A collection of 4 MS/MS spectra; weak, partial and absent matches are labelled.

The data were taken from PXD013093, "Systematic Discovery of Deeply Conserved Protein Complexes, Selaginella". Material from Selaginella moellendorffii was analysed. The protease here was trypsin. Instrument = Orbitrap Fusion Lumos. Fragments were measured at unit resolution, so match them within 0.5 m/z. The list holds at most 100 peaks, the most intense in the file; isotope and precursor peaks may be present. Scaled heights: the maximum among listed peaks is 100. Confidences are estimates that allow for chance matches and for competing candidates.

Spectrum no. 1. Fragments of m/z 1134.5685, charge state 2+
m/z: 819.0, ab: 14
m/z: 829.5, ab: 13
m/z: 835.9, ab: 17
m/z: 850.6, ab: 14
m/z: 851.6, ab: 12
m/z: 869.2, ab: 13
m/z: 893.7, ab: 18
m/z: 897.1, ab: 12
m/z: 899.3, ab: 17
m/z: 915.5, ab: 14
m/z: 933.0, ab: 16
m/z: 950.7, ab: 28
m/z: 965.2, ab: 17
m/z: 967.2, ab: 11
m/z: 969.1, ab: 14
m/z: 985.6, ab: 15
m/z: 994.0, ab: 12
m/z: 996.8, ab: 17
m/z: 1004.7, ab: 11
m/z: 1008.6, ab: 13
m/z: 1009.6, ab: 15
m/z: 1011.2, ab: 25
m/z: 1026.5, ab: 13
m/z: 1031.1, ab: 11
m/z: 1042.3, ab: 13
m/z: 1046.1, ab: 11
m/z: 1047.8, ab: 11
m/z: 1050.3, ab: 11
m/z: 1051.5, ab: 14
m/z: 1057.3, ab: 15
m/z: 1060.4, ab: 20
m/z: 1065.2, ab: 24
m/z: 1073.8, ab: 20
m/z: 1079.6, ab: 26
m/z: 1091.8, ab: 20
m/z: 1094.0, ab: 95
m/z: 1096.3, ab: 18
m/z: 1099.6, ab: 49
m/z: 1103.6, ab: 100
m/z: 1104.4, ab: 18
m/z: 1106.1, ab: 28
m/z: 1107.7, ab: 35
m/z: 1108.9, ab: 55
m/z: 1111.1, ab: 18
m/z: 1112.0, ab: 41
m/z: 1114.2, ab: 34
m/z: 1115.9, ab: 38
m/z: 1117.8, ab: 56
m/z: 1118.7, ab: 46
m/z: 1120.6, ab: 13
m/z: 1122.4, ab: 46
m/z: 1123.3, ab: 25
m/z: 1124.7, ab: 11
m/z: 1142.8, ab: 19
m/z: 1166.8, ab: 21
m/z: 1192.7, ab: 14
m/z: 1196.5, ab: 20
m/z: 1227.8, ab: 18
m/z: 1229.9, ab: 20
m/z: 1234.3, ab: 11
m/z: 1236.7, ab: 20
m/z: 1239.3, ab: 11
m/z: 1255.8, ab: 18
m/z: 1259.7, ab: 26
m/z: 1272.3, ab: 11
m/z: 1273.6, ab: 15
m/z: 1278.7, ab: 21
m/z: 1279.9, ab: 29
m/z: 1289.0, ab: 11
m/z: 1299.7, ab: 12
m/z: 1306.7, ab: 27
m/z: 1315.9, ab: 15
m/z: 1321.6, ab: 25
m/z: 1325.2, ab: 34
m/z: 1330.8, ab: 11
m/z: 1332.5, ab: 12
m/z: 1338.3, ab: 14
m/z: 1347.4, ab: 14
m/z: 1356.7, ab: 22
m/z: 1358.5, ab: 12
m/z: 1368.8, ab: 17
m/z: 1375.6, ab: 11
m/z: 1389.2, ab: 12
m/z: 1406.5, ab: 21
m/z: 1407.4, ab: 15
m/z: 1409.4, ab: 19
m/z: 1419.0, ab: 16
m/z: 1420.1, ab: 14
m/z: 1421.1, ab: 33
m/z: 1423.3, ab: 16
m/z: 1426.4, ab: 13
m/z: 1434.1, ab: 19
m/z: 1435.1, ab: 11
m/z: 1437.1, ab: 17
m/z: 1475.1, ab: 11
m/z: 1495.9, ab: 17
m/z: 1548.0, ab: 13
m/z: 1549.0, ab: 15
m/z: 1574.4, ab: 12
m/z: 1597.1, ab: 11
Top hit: unidentified

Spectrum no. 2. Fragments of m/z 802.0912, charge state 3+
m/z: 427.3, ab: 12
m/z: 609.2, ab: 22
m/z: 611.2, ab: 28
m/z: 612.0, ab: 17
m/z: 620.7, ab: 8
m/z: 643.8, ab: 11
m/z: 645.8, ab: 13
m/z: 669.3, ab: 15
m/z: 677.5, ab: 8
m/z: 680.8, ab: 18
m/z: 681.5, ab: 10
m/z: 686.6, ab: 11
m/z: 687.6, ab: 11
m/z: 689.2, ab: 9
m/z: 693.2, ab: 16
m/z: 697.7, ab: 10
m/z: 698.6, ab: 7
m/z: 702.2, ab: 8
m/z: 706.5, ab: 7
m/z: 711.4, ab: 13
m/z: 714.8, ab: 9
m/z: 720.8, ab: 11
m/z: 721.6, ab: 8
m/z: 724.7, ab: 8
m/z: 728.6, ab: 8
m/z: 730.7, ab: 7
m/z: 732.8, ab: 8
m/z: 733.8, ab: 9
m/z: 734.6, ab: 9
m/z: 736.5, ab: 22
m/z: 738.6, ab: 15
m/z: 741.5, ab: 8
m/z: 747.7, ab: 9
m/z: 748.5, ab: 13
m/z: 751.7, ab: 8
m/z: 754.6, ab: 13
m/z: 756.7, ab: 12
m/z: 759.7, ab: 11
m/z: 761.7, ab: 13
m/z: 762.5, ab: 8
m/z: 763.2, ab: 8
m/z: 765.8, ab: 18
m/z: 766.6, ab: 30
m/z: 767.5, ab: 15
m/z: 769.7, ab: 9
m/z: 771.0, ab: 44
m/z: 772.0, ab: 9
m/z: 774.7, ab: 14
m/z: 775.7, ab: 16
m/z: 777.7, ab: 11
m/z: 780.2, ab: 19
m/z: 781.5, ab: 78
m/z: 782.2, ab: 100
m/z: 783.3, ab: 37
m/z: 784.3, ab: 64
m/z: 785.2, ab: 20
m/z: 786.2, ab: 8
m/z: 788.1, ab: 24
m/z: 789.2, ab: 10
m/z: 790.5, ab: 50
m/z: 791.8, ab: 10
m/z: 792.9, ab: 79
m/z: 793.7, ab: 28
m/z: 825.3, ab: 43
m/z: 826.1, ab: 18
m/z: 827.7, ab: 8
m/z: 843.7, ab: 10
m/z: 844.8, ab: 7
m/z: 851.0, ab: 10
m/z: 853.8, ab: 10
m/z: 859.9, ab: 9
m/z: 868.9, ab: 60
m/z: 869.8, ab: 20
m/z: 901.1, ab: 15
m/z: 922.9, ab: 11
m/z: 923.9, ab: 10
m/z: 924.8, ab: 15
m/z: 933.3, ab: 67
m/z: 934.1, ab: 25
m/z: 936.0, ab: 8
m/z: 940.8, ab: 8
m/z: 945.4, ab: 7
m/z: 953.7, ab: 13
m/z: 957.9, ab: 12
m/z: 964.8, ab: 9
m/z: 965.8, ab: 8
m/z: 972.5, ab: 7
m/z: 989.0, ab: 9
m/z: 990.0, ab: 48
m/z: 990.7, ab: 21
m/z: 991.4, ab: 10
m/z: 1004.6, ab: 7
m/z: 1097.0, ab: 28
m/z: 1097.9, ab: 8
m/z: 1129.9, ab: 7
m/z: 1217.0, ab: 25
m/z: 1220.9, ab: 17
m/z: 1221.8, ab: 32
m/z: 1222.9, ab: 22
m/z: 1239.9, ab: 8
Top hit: VLDVIESSPAPLM[Oxidation]LSPHAQLDR
Chance of being right: 45%
Labelled peaks: 427.3 is b4+; 669.3 is b6+; 741.5 is b14++; 781.5 is y14++; 825.3 is y15++; 868.9 is y16++; 933.3 is y17++; 990.0 is y18++; 1221.8 is b12+; 1222.9 is b12+ isotope

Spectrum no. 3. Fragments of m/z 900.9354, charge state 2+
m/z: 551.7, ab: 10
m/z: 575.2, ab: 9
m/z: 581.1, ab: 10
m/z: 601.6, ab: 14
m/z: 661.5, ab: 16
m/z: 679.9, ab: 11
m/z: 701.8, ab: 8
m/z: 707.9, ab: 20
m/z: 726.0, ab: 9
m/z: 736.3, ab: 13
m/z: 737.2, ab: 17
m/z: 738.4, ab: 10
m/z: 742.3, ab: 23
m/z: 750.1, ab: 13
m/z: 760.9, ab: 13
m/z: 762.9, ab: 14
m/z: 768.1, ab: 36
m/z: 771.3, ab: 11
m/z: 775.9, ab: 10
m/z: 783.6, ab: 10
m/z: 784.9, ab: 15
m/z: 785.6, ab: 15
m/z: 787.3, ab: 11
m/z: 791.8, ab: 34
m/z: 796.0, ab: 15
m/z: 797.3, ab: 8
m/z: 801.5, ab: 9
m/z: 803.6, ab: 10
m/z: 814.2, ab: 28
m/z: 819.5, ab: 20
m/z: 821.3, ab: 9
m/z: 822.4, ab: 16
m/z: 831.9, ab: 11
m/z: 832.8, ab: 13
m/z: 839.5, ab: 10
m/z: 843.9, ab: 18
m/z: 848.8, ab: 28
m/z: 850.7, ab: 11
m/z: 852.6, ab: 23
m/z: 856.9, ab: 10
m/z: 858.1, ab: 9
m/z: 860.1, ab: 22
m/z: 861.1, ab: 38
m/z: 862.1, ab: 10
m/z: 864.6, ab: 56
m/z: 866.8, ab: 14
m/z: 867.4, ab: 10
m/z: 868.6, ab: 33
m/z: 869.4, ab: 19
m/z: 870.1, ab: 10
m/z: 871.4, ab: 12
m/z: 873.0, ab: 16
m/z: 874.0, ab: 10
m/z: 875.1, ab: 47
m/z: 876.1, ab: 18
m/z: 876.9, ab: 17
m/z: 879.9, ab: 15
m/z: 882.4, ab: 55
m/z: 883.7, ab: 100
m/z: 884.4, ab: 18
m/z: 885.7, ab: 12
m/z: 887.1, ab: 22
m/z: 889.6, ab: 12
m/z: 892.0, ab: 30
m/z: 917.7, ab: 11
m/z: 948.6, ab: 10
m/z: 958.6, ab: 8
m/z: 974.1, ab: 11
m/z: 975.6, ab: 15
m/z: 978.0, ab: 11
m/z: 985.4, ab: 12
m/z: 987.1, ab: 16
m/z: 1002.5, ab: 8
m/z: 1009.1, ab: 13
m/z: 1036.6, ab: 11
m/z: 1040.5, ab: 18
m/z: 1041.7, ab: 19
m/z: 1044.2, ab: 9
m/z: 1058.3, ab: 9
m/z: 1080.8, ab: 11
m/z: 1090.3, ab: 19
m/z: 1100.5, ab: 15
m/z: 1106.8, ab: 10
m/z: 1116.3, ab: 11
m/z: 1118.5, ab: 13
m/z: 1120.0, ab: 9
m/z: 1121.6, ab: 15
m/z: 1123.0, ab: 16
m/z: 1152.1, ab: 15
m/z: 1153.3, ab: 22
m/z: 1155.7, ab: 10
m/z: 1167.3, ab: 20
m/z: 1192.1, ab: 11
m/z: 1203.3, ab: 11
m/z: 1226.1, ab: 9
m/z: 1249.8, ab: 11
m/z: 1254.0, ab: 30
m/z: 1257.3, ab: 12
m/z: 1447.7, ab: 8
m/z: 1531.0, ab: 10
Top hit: no peptide assigned

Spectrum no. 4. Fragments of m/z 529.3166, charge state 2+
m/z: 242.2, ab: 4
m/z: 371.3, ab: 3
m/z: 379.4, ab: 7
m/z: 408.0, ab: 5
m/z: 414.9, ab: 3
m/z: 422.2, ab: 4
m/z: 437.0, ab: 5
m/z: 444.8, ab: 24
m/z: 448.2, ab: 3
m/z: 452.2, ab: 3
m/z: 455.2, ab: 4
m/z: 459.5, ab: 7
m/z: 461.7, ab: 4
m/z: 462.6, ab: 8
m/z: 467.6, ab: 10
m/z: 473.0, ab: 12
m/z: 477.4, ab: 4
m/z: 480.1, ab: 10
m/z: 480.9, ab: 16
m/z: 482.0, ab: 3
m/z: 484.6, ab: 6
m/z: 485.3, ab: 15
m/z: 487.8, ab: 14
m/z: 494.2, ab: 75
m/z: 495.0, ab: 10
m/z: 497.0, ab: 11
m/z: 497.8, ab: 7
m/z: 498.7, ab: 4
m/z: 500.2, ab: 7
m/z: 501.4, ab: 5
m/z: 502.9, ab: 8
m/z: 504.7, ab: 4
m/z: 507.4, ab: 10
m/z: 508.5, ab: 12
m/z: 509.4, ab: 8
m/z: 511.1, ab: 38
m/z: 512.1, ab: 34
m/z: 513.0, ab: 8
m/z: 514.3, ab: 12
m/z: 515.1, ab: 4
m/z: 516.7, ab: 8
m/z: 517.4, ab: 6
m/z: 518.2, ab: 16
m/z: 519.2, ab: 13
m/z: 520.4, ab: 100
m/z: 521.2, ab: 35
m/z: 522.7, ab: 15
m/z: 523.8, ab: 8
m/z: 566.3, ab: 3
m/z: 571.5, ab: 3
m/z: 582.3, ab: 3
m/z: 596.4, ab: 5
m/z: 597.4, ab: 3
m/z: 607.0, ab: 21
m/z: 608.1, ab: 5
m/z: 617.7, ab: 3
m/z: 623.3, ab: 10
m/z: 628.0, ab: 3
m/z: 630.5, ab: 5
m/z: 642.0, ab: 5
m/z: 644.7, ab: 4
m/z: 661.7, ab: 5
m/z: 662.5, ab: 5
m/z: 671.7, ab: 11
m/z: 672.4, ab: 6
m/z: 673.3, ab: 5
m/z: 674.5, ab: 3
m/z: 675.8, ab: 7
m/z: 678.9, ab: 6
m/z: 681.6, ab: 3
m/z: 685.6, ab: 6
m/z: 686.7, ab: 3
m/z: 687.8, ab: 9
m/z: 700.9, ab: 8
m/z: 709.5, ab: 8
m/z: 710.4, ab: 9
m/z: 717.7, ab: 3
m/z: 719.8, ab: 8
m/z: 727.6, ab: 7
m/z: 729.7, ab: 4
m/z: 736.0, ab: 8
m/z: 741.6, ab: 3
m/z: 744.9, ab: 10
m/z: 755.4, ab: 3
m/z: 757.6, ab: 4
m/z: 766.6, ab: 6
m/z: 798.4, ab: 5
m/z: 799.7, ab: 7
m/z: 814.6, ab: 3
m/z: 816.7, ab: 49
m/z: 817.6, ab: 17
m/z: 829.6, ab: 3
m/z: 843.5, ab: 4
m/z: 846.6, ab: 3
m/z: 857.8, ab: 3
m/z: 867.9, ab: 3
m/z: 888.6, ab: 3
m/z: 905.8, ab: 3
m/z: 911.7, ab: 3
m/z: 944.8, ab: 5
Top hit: LKEEINALK
Chance of being right: 85%
PTMs: none | Mass error: +0.7 ppm
Labelled peaks: 371.3 is b3+; 473.0 is y8++; 500.2 is b4+; 520.4 is precursor-H2O++; 596.4 is b5-NH3+; 710.4 is b6-NH3+; 816.7 is y7+; 817.6 is y7+ isotope